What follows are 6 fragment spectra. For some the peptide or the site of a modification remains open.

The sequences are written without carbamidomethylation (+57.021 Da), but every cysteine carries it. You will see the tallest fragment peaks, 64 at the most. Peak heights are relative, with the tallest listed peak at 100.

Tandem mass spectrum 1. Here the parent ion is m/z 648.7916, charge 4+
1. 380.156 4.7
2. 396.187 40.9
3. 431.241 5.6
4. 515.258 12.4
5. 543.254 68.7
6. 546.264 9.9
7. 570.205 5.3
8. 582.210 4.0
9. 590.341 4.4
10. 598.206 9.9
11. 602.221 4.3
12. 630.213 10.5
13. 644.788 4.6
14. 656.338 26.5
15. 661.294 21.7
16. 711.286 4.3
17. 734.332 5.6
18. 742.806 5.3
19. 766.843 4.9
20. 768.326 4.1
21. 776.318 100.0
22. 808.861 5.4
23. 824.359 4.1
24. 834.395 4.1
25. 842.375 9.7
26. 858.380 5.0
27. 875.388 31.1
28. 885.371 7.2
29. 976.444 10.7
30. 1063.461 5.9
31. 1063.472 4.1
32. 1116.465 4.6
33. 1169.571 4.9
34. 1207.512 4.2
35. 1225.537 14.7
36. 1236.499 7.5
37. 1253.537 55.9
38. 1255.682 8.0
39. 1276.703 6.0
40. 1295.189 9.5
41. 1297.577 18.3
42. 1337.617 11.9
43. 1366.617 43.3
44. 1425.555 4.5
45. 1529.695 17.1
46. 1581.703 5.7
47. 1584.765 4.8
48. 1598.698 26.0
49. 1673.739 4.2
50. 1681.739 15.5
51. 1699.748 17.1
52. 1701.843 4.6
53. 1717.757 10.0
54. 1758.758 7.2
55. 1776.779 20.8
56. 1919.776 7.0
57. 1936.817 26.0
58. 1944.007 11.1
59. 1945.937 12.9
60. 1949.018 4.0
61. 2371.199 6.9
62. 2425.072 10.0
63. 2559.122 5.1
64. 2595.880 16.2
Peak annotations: 431.241 -> y3 | 546.264 -> y4 | 661.294 -> y5 | 776.318 -> y6 | 875.388 -> y7 | 976.444 -> y8 | 1063.472 -> y9 | 1776.779 -> y15 | 1936.817 -> y16 | 396.187 -> b4 | 543.254 -> b5 | 656.338 -> b6 | 1116.465 -> b10 | 1253.537 -> b11 | 1366.617 -> b12 | 1529.695 -> b13 | 808.861 -> b14^2 | 1717.757 -> b15 | 380.156 -> y6-17^2 | 1758.758 -> y15-18 | 1919.776 -> y16-17 | 1236.499 -> b11-17 | 1598.698 -> b14-18 | 1699.748 -> b15-18 | 515.258 -> a5 | 1225.537 -> a11
Matches:
#1 QAVD(-18.01)FLCNEGHIYSTVDDDHFK 0.70
#2 QAVDFLCNE(-18.01)GHIYSTVDDDHFK 0.10
The peaks do not settle the modification site.

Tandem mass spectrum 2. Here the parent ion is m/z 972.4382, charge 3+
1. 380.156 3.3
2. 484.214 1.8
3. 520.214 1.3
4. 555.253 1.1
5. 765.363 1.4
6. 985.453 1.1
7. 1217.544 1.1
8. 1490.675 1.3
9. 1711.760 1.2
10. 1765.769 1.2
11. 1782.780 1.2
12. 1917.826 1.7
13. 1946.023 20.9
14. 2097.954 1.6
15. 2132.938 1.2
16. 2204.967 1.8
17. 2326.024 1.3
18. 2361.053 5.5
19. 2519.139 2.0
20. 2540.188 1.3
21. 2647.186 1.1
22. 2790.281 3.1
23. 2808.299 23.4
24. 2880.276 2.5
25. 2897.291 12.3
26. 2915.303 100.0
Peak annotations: 2204.967 -> y19 | 2361.053 -> y21 | 2519.139 -> y23 | 2647.186 -> y25 | 484.214 -> b6 | 555.253 -> b7 | 1711.760 -> b18 | 1782.780 -> b19 | 2326.024 -> b23 | 1917.826 -> y16-17 | 380.156 -> b5-17 | 765.363 -> b10-17 | 1765.769 -> b19-17 | 2915.303 -> p
Matches:
#1 GPNGASAGVAAQHSQCFAAWYGHCP(+15.99)GLK 0.35

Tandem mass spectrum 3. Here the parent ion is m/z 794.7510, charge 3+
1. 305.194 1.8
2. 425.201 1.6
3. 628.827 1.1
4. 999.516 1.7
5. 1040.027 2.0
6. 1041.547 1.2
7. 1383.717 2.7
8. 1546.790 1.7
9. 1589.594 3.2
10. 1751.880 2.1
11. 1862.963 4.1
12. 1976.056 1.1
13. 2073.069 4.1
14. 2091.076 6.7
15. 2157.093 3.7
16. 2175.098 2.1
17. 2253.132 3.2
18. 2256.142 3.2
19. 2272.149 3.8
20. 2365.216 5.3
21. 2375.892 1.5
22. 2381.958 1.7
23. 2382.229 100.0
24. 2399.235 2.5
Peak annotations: nothing assigned
Matches: none found

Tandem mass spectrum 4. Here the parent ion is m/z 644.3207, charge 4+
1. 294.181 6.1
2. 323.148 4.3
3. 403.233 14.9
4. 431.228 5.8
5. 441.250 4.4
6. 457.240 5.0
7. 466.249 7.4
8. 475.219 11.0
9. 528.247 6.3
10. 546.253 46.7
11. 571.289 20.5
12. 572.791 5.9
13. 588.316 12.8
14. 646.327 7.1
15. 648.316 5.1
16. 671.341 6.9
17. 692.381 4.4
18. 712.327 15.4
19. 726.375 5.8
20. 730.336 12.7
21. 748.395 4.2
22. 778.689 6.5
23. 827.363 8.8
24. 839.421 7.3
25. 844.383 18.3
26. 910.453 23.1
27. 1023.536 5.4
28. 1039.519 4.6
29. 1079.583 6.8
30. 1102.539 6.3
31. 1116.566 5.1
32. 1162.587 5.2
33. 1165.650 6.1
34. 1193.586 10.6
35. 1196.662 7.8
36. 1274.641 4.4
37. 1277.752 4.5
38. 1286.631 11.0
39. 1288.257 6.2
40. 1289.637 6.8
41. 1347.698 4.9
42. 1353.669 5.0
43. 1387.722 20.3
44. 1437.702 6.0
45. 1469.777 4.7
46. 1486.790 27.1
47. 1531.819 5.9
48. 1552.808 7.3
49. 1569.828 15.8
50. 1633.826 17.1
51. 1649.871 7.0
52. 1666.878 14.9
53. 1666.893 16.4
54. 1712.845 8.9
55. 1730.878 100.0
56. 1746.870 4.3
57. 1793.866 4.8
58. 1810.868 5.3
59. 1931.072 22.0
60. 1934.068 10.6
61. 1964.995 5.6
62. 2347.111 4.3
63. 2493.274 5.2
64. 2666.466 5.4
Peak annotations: 294.181 -> y2 | 441.250 -> y3 | 588.316 -> y4 | 839.421 -> y6 | 910.453 -> y7 | 1023.536 -> y8 | 1274.641 -> y10 | 1387.722 -> y11 | 1486.790 -> y12 | 1633.826 -> y13 | 1730.878 -> y14 | 431.228 -> b4 | 546.253 -> b5 | 730.336 -> b7 | 844.383 -> b8 | 571.289 -> y4-17 | 1469.777 -> y12-17 | 1569.828 -> y13-64 | 1666.878 -> y14-64 | 1964.995 -> y17-64 | 528.247 -> b5-18 | 712.327 -> b7-18 | 827.363 -> b8-17 | 403.233 -> a4 | 323.148 -> int. ANH | 475.219 -> int. YT(-18.01)ID
Matches:
#1 AYT(-18.01)IDPSNPM(+15.99)VLNHLANHFFFK 0.55
#2 AYTID(-18.01)PSNPM(+15.99)VLNHLANHFFFK 0.25
The peaks do not settle the modification site.

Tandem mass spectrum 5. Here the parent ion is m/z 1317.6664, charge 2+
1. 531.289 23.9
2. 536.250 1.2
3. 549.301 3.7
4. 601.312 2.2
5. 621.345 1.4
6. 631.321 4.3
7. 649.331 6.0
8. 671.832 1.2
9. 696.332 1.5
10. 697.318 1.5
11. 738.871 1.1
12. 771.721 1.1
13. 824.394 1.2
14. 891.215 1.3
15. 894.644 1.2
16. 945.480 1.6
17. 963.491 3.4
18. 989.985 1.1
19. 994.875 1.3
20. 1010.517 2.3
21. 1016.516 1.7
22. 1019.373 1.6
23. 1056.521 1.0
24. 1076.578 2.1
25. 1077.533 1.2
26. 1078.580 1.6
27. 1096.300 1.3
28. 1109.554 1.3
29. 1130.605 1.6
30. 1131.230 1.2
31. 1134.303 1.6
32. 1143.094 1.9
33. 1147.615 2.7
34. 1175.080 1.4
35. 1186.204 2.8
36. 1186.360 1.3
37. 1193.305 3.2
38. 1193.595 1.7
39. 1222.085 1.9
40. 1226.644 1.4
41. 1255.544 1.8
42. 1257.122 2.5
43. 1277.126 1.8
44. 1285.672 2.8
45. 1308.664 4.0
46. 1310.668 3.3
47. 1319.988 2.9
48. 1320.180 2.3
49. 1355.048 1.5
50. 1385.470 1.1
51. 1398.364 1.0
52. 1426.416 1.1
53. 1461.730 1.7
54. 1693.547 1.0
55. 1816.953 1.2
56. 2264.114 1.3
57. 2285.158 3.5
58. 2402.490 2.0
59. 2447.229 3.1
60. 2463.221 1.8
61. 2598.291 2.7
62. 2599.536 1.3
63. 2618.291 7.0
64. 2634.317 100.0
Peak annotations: 549.301 -> y4 | 696.332 -> y5 | 824.394 -> y6 | 2285.158 -> y20 | 1143.094 -> y20^2 | 536.250 -> b4 | 649.331 -> b5 | 963.491 -> b9 | 1076.578 -> b10 | 1147.615 -> b11 | 531.289 -> y4-18 | 631.321 -> b5-18 | 945.480 -> b9-18 | 1285.672 -> p-64^2 | 1308.664 -> p-18^2 | 2634.317 -> p
Matches:
#1 YSVWIGGSILASLSTFQQM(+15.99)W(+15.99)ISK 0.35

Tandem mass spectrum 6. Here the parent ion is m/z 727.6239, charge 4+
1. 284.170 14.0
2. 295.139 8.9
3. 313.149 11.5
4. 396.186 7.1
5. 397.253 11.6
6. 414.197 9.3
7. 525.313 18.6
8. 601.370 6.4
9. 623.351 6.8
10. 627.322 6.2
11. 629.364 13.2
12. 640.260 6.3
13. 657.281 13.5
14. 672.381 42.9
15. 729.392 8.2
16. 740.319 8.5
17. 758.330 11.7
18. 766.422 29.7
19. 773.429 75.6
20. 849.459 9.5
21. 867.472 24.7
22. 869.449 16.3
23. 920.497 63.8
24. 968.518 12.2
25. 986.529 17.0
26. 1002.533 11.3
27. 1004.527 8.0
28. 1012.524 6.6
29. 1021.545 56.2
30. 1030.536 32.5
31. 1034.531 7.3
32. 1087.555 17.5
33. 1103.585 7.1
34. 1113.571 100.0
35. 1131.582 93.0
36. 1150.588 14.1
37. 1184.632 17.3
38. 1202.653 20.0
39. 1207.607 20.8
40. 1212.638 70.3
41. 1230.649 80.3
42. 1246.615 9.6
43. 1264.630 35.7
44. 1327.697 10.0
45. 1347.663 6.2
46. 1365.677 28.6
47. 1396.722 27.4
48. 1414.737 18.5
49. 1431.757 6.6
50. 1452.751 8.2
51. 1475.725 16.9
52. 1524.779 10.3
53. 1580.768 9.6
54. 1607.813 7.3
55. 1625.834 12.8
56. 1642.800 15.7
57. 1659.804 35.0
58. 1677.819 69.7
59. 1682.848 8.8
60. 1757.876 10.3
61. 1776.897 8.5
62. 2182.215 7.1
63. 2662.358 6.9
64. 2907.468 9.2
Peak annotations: 284.170 -> y2 | 397.253 -> y3 | 525.313 -> y4 | 672.381 -> y5 | 773.429 -> y6 | 920.497 -> y7 | 1021.545 -> y8 | 1150.588 -> y9 | 1207.607 -> y10 | 1264.630 -> y11 | 1365.677 -> y12 | 1580.768 -> y14 | 1677.819 -> y15 | 1776.897 -> y16 | 869.449 -> y23^3 | 629.364 -> b6 | 766.422 -> b7 | 867.472 -> b8 | 1030.536 -> b9 | 1131.582 -> b10 | 1230.649 -> b11 | 1327.697 -> b12 | 1414.737 -> b13 | 1757.876 -> b17 | 1004.527 -> y8-17 | 1246.615 -> y11-18 | 1347.663 -> y12-18 | 1475.725 -> y13-18 | 1659.804 -> y15-18 | 849.459 -> b8-18 | 1012.524 -> b9-18 | 1113.571 -> b10-18 | 1212.638 -> b11-18 | 1396.722 -> b13-18 | 1524.779 -> b14-18 | 1625.834 -> b15-18 | 1682.848 -> b16-18 | 601.370 -> a6 | 1002.533 -> a9 | 1103.585 -> a10 | 1202.653 -> a11 | 2907.468 -> p | 295.139 -> int. PSQ-18 | 313.149 -> int. PSQ | 414.197 -> int. PSQT
Matches:
#1 PFGTLLHTYTVPSQTGGETFTFQIHK 0.99
Theoretical neutral mass: 2906.4603 Da | Backbone bonds with an ion: 20 of 25 | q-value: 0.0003

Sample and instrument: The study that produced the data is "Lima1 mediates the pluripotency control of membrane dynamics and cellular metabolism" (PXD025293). Source organism: Mus musculus. Digestion was done with trypsin. MS instrument: timsTOF Pro. These are deconvoluted peaks, so an ion of higher charge, the precursor included, can appear at its 1+ m/z.